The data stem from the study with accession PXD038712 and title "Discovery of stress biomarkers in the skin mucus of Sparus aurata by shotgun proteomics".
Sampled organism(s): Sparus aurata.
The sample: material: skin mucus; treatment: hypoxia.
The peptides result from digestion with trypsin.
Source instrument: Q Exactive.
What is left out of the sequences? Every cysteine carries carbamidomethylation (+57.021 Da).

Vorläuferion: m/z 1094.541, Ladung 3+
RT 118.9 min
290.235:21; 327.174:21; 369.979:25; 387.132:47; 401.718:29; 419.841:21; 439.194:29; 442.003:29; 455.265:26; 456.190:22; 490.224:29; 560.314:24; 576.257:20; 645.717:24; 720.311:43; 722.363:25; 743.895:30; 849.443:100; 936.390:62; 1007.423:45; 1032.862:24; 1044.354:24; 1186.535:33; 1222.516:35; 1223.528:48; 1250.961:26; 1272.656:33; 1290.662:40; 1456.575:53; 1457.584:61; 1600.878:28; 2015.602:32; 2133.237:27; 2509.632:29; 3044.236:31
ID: ETAHLSPIPLSGSPVLLISM(+15.99)SQASETENDNK [0.90]
Modifications: oxidation on M20; Formula: C139H229N37O52S; Matched intensity: 51%; Backbone bonds with an ion: 10 of 30
Peak annotations: 490.22 = y4+ | 720.31 = y6+ | 936.39 = y8+ | 1007.42 = y9+ | 1222.52 = y11+ | 1456.58 = y13+ | 439.19 = b4+ | 849.44 = b8+ | 1290.66 = b13+ | 743.90 = b15++ | 1272.66 = b13-H2O+ | 1223.53 = y11+ isotope | 1457.58 = y13+ isotope